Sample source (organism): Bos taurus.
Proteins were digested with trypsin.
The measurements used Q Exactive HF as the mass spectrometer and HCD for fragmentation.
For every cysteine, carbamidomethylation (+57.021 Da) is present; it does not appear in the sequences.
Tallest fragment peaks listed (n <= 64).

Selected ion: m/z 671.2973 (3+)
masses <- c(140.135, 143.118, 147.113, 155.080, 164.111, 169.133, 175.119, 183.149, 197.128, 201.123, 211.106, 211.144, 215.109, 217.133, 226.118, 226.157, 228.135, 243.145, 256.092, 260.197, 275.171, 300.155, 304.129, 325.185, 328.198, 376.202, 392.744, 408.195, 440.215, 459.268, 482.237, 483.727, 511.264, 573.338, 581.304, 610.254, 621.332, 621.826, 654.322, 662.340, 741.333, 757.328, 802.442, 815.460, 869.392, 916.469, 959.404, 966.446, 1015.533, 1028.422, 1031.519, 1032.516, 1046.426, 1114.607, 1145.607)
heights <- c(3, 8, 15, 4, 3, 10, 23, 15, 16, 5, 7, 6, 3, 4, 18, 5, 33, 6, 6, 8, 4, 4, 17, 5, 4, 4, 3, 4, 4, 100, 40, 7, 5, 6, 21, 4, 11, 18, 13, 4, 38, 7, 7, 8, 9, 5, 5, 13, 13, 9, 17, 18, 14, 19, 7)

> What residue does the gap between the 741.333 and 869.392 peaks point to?
Difference 128.059, in line with glutamine (Q) (residue mass 128.059).

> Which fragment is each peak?
* 175.119 = y1
* 482.237 = y4
* 581.304 = y5
* 741.333 = y6
* 869.392 = y7
* 966.446 = y8
* 483.727 = y8^2+
* 610.254 = b7
* 757.328 = b8
* 959.404 = b10
* 1046.426 = b11
* 256.092 = b3-H2O
* 1028.422 = b11-H2O

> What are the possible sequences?
DGTAGAHFMASPQCVGYSR (99%)

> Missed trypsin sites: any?
No site was missed.

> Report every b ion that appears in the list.
b7, b8, b10 and b11.